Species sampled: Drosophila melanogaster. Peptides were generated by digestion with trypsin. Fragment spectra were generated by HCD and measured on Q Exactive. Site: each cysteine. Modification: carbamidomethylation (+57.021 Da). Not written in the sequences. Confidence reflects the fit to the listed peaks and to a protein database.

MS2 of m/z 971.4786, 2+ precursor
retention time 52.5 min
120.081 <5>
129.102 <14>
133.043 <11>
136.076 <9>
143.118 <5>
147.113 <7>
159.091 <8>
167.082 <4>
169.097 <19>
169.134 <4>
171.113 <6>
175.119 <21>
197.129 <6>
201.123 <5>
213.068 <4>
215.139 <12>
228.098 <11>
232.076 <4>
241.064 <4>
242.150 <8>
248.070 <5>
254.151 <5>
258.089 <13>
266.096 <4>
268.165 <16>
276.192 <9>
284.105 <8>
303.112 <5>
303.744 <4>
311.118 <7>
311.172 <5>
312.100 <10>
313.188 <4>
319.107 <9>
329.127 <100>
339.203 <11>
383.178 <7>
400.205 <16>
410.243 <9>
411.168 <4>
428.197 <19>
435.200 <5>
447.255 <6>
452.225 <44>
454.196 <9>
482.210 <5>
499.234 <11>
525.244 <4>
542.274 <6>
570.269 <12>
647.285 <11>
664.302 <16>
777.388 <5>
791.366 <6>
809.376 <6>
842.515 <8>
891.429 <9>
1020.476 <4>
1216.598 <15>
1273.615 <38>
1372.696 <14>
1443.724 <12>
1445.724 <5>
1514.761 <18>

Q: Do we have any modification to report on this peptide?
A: No modifications to list.

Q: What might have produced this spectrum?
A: CPAVAAVGPVENLPDYNR
Certainty: secure
Lower-ranked matches: -

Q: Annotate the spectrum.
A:
- y1 +R, 175.119
- y3 +YN, 452.225
- y5 +PD, 664.302
- y6 +L, 777.388
- y7 +N, 891.429
- y8 +E, 1020.476
- y10 +PV, 1216.598
- y11 +G, 1273.615
- y12 +V, 1372.696
- y13 +A, 1443.724
- y14 +A, 1514.761
- b2 +CP, 258.089
- b3 +A, 329.127
- b4 +V, 428.197
- b5 +A, 499.234
- b6 +A, 570.269
- y3-17, 435.200
- y5-17, 647.285
- b3-18, 311.118
- a1, 133.043
- a6, 542.274
- int. AV-28, 143.118
- int. PA, 169.097
- int. PV-28, 169.134
- int. AV, 171.113
- int. PV, 197.129
- int. AVA, 242.150
- int. VGP, 254.151
- int. PAV, 268.165
- int. AVAA, 313.188
- int. PAVA, 339.203
- imm. Y, 136.076

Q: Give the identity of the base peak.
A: m/z 329.127, ion b3, the first 3 residues (CPA), charge 1+.